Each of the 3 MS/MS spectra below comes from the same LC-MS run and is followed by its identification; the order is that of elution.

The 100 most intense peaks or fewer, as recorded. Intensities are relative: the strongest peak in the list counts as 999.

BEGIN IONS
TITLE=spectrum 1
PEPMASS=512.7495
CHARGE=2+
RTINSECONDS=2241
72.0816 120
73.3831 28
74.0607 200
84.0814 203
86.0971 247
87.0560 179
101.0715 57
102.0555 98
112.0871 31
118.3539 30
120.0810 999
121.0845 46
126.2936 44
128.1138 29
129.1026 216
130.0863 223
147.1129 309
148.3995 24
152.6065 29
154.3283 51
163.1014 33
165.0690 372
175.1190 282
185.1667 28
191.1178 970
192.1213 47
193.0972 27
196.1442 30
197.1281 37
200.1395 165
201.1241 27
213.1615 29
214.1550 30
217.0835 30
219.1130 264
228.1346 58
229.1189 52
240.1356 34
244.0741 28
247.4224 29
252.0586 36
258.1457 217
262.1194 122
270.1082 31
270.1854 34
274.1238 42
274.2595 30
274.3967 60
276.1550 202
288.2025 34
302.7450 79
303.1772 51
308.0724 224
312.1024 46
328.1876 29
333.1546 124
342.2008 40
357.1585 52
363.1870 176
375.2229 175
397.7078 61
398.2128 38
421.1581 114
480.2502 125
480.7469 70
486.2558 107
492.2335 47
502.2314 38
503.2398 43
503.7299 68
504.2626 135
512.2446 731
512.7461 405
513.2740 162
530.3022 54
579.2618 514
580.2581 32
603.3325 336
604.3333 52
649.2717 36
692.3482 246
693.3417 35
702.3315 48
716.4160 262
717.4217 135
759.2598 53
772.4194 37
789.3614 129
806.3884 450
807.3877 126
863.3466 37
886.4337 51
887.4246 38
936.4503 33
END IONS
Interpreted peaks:
147.1129,y1
276.1550,y2
363.1870,y3
492.2335,y4
579.2618,y5
692.3482,y6
806.3884,y7
219.1130,b2
333.1546,b3
129.1026,y1-H2O
130.0863,y1-NH3
258.1457,y2-H2O
789.3614,y7-NH3
191.1178,a2
200.1395,int(NI-CO)
201.1241,int(IS)
217.0835,int(SE)
228.1346,int(NI)
262.1194,int(FN)
84.0814,immonium K-NH3
86.0971,immonium L/I
87.0560,immonium N
102.0555,immonium E
120.0810,immonium F
121.0845,immonium F isotope
192.1213,a2 isotope
807.3877,y7 isotope
Hits: {"AFNISESEK": 0.99}
Monoisotopic mass: 1023.4873 Da; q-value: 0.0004

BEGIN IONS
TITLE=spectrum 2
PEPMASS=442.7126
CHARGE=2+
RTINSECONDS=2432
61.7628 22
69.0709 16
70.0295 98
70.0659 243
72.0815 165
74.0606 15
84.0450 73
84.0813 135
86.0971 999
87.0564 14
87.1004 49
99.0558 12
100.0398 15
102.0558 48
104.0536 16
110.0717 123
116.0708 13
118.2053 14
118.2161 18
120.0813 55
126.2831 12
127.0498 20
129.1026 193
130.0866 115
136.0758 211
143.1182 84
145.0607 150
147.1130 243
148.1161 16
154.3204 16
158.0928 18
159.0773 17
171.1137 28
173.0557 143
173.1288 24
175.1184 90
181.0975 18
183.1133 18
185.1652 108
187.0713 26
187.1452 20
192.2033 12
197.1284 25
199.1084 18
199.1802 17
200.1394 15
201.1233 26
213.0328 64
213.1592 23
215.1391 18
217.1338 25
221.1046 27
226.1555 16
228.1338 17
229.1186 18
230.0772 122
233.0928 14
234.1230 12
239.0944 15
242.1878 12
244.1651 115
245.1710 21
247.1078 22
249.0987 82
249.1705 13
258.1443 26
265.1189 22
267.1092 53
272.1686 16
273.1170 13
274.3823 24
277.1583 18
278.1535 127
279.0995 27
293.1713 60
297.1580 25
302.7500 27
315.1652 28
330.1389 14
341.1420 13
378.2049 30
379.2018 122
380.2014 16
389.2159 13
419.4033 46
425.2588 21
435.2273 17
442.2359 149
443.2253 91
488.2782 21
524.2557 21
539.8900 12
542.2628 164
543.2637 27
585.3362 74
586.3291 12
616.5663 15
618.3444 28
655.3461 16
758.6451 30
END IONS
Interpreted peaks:
147.1130,y1
278.1535,y2
379.2018,y3
542.2628,y4
655.3461,y5
173.0557,b2
230.0772,b3
129.1026,y1-H2O
130.0866,y1-NH3
524.2557,y4-H2O
145.0607,a2
143.1182,int(GI-CO)
171.1137,int(GI)
228.1338,int(GGI)
247.1078,int(YT-H2O)
265.1189,int(YT)
378.2049,int(IYT)
435.2273,int(GIYT)
74.0606,immonium T
84.0813,immonium K-NH3
86.0971,immonium L/I
104.0536,immonium M
136.0758,immonium Y
87.1004,immonium L/I isotope
148.1161,y1 isotope
380.2014,y3 isotope
543.2637,y4 isotope
Hits: {"DGGIYTMK": 0.99}
Monoisotopic mass: 883.4110 Da; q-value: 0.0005; Protein: Stretchin-Mlck, isoform R (Strn-Mlck, A1ZA73)

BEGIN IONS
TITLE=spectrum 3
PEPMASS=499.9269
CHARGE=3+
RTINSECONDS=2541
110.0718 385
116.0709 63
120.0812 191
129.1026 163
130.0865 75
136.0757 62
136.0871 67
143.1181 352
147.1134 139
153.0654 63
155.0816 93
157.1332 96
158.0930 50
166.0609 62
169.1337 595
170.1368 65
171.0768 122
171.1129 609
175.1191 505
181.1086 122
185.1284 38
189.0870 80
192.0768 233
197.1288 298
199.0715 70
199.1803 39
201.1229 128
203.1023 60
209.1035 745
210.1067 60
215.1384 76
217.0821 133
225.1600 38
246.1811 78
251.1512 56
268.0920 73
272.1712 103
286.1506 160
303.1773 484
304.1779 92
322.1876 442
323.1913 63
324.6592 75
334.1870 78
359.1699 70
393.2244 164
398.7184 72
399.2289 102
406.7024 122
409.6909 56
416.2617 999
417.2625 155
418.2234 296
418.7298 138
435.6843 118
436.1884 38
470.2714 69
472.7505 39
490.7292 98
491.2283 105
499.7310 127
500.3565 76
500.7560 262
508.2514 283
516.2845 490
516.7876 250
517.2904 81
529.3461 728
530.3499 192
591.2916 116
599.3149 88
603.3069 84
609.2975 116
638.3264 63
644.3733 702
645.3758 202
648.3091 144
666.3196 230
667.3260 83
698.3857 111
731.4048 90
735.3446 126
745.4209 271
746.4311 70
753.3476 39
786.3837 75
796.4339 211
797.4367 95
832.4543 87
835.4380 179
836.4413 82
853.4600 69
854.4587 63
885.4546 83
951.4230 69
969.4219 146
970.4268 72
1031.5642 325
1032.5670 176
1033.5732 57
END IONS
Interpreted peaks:
175.1191,y1
303.1773,y2
416.2617,y3
529.3461,y4
644.3733,y5
745.4209,y6
832.4543,y7
209.1035,b2
322.1876,b3
393.2244,b4
508.2514,b5
609.2975,b6
666.3196,b7
753.3476,b8
969.4219,b10
158.0930,y1-NH3
286.1506,y2-NH3
591.2916,b6-H2O
648.3091,b7-H2O
324.6592,b7-H2O^2
735.3446,b8-H2O
951.4230,b10-H2O
181.1086,a2
638.3264,a7
157.1332,int(LA-CO)
171.0768,int(ST-H2O)
185.1284,int(LA)
189.0870,int(ST)
199.0715,int(DT-H2O)
217.0821,int(DT)
251.1512,int(HL)
110.0718,immonium H
210.1067,b2 isotope
304.1779,y2 isotope
323.1913,b3 isotope
417.2625,y3 isotope
530.3499,y4 isotope
645.3758,y5 isotope
667.3260,b7 isotope
746.4311,y6 isotope
970.4268,b10 isotope
Hits: {"AHLADTGSTDLLQR": 0.99}
Monoisotopic mass: 1496.7583 Da; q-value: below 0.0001

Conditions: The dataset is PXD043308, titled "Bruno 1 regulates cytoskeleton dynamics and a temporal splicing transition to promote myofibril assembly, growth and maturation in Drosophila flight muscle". organism=Drosophila melanogaster. Conditions of this sample: material: flight muscle. The peptides result from digestion with trypsin. Recorded with HCD fragmentation (instrument: Q Exactive HF).